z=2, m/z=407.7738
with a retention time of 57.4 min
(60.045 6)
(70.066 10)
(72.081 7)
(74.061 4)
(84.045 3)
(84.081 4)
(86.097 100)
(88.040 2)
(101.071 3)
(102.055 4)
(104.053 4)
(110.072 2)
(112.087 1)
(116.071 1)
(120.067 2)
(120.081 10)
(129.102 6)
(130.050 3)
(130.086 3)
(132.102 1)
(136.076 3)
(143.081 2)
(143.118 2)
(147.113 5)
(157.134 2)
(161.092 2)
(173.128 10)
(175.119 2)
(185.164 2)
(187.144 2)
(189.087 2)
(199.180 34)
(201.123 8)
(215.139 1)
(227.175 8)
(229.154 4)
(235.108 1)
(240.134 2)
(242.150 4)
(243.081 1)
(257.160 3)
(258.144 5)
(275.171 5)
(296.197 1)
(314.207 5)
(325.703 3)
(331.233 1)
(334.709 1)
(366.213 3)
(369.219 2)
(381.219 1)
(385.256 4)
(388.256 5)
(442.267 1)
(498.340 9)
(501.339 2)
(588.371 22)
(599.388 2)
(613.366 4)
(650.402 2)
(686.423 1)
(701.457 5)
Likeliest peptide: LLSLLQK
Match probability: 90%
Alternatives: LISLIQK, 10%
Leucine and isoleucine cannot be told apart here.
Elemental formula: C38H71N9O10 | Monoisotopic mass: 813.5324 Da | Precursor mass error: +0.8 ppm | Matched intensity: 69% | Backbone bonds with an ion: 6 of 6 | Precursor neutral mass: 813.533 Da
Peak assignments for the first candidate: {"60.045": "immonium S", "84.045": "immonium Q-NH3", "84.081": "immonium K-NH3", "86.097": "immonium L/I", "101.071": "immonium Q", "129.102": "y1-H2O", "130.086": "y1-NH3", "147.113": "y1", "173.128": "int. LS-CO", "199.180": "a2", "201.123": "int. LS", "227.175": "b2", "242.150": "int. LQ", "257.160": "y2-H2O", "258.144": "y2-NH3", "275.171": "y2", "296.197": "b3-H2O", "314.207": "b3", "388.256": "y3", "442.267": "int. SLLQ", "501.339": "y4", "588.371": "y5", "701.457": "y6"}

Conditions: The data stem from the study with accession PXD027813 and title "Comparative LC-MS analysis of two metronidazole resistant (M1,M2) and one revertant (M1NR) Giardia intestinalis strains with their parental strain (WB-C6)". The biological source of the sample is Giardia lamblia ATCC 50803. Conditions of this sample: material: trophozoite cells; medium: TYI-S-33; strain: WB-C6; genotype: parental, metronidazole sensitive. Enzyme: trypsin. Run on Q Exactive Plus, fragmented with HCD.